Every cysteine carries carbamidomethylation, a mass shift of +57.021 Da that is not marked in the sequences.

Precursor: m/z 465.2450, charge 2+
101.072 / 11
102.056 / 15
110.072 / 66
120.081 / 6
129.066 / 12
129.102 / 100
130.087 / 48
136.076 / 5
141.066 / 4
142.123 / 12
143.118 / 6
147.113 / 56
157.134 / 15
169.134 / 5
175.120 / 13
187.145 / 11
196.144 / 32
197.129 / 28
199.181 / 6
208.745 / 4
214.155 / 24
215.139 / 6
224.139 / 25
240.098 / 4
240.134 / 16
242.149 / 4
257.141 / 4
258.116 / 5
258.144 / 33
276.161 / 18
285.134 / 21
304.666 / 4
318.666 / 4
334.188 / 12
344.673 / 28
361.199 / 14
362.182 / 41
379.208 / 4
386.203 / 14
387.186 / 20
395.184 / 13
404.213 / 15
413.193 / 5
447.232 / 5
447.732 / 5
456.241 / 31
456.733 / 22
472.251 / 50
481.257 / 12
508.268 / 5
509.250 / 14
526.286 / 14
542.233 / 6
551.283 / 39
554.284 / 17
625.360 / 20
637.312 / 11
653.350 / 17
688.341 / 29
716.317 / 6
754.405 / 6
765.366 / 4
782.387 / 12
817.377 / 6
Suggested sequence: QLHFQEK (very strong, 99%)
Modifications: none; Formula: C42H64N12O12; Monoisotopic mass: 928.4767 Da; Precursor error: -1.3 ppm; Explained intensity: 67%; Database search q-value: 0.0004; Source protein: SEC23-interacting protein (SEC23IP, Q9Y6Y8); Organism: Homo sapiens
Assigned peaks:
m/z 147.113: y1
m/z 276.161: y2
m/z 404.213: y3
m/z 551.283: y4
m/z 688.341: y5
m/z 344.673: y5++
m/z 242.149: b2
m/z 379.208: b3
m/z 526.286: b4
m/z 129.102: y1-H2O
m/z 130.087: y1-NH3
m/z 258.144: y2-H2O
m/z 386.203: y3-H2O
m/z 387.186: y3-NH3
m/z 224.139: b2-H2O
m/z 361.199: b3-H2O
m/z 362.182: b3-NH3
m/z 508.268: b4-H2O
m/z 509.250: b4-NH3
m/z 637.312: b5-NH3
m/z 318.666: b5-H2O++
m/z 765.366: b6-H2O
m/z 101.072: a1
m/z 214.155: a2
m/z 456.241: parent-H2O++
m/z 456.733: parent-NH3++
m/z 257.141: internal HF-CO
m/z 285.134: internal HF
m/z 413.193: internal HFQ
m/z 542.233: internal HFQE
m/z 102.056: E immonium
m/z 110.072: H immonium
m/z 120.081: F immonium

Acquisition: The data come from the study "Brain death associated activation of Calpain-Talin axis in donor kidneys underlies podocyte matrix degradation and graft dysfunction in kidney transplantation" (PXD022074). The biological source of the sample is Homo sapiens. The sample: run type: fraction series; material: kidney cortex biopsy, pooled; fraction: gel slice 06. The proteins underwent trypsin digestion. Recorded on Q Exactive HF.